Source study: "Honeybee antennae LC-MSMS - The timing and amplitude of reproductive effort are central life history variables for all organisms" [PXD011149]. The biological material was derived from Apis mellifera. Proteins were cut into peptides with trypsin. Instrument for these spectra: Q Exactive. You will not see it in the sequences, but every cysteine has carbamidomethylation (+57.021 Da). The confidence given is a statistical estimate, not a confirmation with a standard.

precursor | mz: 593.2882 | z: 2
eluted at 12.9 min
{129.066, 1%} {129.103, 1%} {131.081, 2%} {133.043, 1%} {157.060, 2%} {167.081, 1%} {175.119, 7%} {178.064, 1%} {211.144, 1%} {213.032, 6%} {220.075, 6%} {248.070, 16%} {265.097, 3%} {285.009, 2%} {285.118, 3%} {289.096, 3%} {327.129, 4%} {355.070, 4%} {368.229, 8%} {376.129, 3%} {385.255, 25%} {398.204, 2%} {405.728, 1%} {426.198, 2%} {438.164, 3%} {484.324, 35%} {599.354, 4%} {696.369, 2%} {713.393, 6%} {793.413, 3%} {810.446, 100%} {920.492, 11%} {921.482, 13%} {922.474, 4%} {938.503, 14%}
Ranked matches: {"SCQPNDVPLR": 0.99}
Theoretical neutral mass: 1184.5608 Da | Error: +0.9 ppm | Intensity explained: 88% | Bond coverage: 7 of 9 | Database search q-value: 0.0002 | Protein's organism: Apis mellifera | Measured neutral mass: 1184.562 Da | Stretches of unproven order: S1-C2, P8-L9
Interpreted peaks: 133.043 [immonium C(cam)], 175.119 [y1], 211.144 [int. PL], 220.075 [a2], 248.070 [b2], 289.096 [int. CQ], 327.129 [int. PND], 368.229 [y3-NH3], 376.129 [b3], 385.255 [y3], 405.728 [y7++], 426.198 [int. PNDV], 484.324 [y4], 599.354 [y5], 696.369 [y6-NH3], 713.393 [y6], 793.413 [y7-NH3], 810.446 [y7], 920.492 [y8-H2O], 921.482 [y8-NH3], 938.503 [y8]